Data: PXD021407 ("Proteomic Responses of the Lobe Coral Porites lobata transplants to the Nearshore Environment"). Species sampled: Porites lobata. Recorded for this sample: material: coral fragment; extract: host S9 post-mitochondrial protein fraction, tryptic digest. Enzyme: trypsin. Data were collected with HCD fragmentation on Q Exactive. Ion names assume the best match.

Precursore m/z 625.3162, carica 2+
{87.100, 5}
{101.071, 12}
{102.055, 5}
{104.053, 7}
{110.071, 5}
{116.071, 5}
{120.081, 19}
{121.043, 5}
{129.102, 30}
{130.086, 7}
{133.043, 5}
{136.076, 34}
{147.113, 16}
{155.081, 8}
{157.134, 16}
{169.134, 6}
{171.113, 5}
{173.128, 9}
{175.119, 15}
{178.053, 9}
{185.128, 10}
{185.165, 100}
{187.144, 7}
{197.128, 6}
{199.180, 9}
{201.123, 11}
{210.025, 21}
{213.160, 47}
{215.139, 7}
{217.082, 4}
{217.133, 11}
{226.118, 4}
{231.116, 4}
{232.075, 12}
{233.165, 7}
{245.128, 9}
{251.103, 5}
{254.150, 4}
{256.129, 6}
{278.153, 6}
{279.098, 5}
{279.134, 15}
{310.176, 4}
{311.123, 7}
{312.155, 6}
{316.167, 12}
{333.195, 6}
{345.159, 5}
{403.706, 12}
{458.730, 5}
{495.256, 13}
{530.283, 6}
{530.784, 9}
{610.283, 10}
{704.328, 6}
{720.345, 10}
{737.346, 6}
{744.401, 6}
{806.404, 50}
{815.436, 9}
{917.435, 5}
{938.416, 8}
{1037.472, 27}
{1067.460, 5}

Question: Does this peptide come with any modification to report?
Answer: No modification to report.

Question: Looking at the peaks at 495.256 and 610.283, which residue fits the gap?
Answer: The distance between the peaks is 115.027, which fits the residue mass of aspartate (D), 115.027.

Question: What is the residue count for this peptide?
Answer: 12 residues in total.

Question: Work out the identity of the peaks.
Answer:
147.113	y1
495.256	y5
610.283	y6
806.404	y8
403.706	y8++
1037.472	y10
213.160	b2
316.167	b3
129.102	y1-H2O
130.086	y1-NH3
917.435	y9-NH3
458.730	y9-H2O++
185.165	a2
169.134	int. PV-CO
197.128	int. PV
226.118	int. QP
232.075	int. CQ
312.155	int. PVD
345.159	int. ICQ
101.071	imm. Q
120.081	imm. F

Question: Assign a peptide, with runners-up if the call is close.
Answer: VICQPVDGGFSK (prob. 0.99)

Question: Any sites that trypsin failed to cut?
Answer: No.

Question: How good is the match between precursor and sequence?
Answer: The expected m/z is 625.3159, making the error +0.5 ppm.